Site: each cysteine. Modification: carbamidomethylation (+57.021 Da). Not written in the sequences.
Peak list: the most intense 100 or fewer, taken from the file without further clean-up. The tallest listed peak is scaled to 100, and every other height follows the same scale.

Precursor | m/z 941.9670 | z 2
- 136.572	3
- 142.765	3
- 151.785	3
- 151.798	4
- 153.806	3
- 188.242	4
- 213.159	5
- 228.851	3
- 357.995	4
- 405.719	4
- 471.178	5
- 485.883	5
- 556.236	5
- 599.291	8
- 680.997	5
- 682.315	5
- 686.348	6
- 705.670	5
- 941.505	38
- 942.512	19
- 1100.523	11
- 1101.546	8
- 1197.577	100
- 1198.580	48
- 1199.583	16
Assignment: VLGTNSNPPEFTQTSYK - 60%
Precursor neutral mass: 1881.919 Da
Peak identities: 1197.577 is y10, 1198.580 is y10 iso1, 1199.583 is y10 iso2, 1100.523 is y9, 599.291 is y10²⁺, 686.348 is b7, 213.159 is b2

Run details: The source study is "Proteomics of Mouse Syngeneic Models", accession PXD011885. The specimen is from Mus musculus. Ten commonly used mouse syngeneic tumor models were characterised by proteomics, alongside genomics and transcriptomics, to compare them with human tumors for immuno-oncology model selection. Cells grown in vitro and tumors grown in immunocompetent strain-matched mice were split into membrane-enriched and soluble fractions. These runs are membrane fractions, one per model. Sample conditions: strain: LLCsr; tumor type: lung cancer; extract: membrane-enriched fraction. Peptides were produced with trypsin as the protease. Acquisition: HCD on Q Exactive.